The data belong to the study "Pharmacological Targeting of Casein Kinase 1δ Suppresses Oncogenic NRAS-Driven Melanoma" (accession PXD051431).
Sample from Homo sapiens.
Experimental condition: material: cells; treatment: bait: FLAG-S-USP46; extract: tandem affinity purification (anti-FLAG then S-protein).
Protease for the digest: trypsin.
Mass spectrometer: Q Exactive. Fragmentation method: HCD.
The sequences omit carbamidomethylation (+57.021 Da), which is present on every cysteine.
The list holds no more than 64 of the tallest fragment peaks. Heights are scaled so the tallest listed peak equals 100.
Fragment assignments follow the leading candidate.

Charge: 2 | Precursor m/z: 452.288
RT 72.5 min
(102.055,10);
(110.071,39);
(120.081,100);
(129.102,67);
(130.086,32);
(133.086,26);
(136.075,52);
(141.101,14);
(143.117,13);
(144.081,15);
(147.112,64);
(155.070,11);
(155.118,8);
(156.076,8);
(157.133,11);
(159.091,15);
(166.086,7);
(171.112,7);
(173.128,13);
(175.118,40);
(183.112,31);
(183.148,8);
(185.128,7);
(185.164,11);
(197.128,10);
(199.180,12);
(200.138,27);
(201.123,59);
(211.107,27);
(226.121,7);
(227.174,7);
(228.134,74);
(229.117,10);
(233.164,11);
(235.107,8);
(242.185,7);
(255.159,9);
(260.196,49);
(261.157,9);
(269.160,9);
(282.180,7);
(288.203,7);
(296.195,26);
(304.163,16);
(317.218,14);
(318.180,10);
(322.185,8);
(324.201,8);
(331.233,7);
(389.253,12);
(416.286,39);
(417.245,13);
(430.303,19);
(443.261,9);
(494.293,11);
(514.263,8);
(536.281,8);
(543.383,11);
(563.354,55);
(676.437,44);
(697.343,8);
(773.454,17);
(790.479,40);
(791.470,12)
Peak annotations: immonium F = 120.08, y1-H2O = 129.10, y1-NH3 = 130.09, y1 = 147.11, a2 = 200.14, b2-NH3 = 211.11, b2 = 228.13, internal IF-CO = 233.16, y2-H2O = 242.19, y2 = 260.20, internal IF = 261.16, y5 2+ = 282.18, internal FGV = 304.16, internal IFG = 318.18, y4 = 416.29, y5 = 563.35, y6 = 676.44, y7-NH3 = 773.45, y7 = 790.48
Suggested sequence: LNIFGVIK
Reliability: high
Lower-ranked matches: n/a
Chemical formula: C44H74N10O10 | Explained intensity: 51% | Bond coverage: 6 of 7 | From protein: Transferrin receptor protein 1 (TFRC, P02786) | Neutral mass: 902.561 Da | Termini: one end was not made by the enzyme | Order not fixed by the main ion series: G5-V6